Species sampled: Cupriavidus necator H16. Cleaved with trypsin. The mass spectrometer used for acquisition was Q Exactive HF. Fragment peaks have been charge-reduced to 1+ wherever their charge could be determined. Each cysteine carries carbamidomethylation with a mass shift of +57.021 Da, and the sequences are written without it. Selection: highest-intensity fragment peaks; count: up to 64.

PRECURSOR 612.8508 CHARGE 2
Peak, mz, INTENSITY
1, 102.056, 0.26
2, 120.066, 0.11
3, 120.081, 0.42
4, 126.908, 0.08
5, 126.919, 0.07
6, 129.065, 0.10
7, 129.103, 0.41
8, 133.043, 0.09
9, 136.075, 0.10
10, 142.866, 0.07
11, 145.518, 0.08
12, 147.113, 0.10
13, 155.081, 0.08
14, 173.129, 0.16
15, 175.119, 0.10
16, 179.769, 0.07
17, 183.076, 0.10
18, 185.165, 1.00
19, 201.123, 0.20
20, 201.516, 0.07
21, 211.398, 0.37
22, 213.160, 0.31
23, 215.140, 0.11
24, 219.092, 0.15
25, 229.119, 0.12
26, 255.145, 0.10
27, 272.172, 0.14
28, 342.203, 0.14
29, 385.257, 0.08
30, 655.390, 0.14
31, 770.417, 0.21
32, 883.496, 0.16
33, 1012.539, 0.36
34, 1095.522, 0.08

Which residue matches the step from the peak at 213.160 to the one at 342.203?
That is a gap of 129.043, so it matches glutamate (E) (residue mass 129.043).

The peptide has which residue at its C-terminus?
Arginine, symbol R.

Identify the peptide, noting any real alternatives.
IVELDAAQLPR
Estimated confidence: 99%

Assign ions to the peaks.
175.119 y1 +R
272.172 y2 +P
385.257 y3 +L
655.390 y6 +AAQ
770.417 y7 +D
883.496 y8 +L
1012.539 y9 +E
213.160 b2 +IV
342.203 b3 +E
255.145 y2-NH3
185.165 a2
201.123 int. VE-CO
229.119 int. VE
102.056 E immonium